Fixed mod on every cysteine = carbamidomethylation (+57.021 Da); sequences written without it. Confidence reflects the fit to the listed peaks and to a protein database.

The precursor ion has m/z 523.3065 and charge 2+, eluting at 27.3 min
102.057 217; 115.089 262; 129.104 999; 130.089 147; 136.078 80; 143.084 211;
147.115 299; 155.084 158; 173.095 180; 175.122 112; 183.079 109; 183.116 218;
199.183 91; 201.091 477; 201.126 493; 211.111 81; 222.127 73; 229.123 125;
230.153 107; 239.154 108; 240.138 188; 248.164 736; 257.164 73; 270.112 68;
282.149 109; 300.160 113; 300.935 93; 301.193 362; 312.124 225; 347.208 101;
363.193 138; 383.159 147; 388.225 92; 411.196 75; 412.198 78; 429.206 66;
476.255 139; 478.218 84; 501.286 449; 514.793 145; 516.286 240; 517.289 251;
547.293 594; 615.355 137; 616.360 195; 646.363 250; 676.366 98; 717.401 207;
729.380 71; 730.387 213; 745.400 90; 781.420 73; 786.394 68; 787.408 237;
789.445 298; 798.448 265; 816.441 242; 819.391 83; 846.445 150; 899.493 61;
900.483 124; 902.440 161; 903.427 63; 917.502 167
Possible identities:
  KQLEAIDTK (prob. 99%)
Modified residues: none; Elemental formula: C45H80N12O16; Theoretical neutral mass: 1044.5815 Da; Mass error: +16.2 ppm; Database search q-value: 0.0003
Fragment ions:
102.057 217 <imm. E>; 115.089 262 <?>; 129.104 999 <y1-H2O>; 130.089 147 <y1-NH3>; 136.078 80 <?>; 143.084 211 <?>;
147.115 299 <y1>; 155.084 158 <?>; 173.095 180 <?>; 175.122 112 <?>; 183.079 109 <?>; 183.116 218 <?>;
199.183 91 <?>; 201.091 477 <?>; 201.126 493 <?>; 211.111 81 <?>; 222.127 73 <?>; 229.123 125 <?>;
230.153 107 <y2-H2O>; 239.154 108 <b2-H2O>; 240.138 188 <b2-NH3>; 248.164 736 <y2>; 257.164 73 <b2>; 270.112 68 <?>;
282.149 109 <?>; 300.160 113 <AID internal>; 300.935 93 <?>; 301.193 362 <?>; 312.124 225 <?>; 347.208 101 <?>;
363.193 138 <y3>; 383.159 147 <?>; 388.225 92 <?>; 411.196 75 <?>; 412.198 78 <?>; 429.206 66 <EAID internal>;
476.255 139 <?>; 478.218 84 <?>; 501.286 449 <?>; 514.793 145 <precursor-NH3^2+>; 516.286 240 <?>; 517.289 251 <?>;
547.293 594 <?>; 615.355 137 <?>; 616.360 195 <?>; 646.363 250 <?>; 676.366 98 <y6>; 717.401 207 <?>;
729.380 71 <?>; 730.387 213 <?>; 745.400 90 <?>; 781.420 73 <b7-NH3>; 786.394 68 <?>; 787.408 237 <?>;
789.445 298 <y7>; 798.448 265 <b7>; 816.441 242 <?>; 819.391 83 <?>; 846.445 150 <?>; 899.493 61 <b8>;
900.483 124 <y8-NH3>; 902.440 161 <?>; 903.427 63 <?>; 917.502 167 <y8>

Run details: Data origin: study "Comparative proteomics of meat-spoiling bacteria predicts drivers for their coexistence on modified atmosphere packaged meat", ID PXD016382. Recorded for this sample: material: bacterial cells; medium: meat simulation medium; time: exponential growth phase. Digested with trypsin. For these measurements the instrument was Q Exactive HF-X and fragmentation was done by HCD.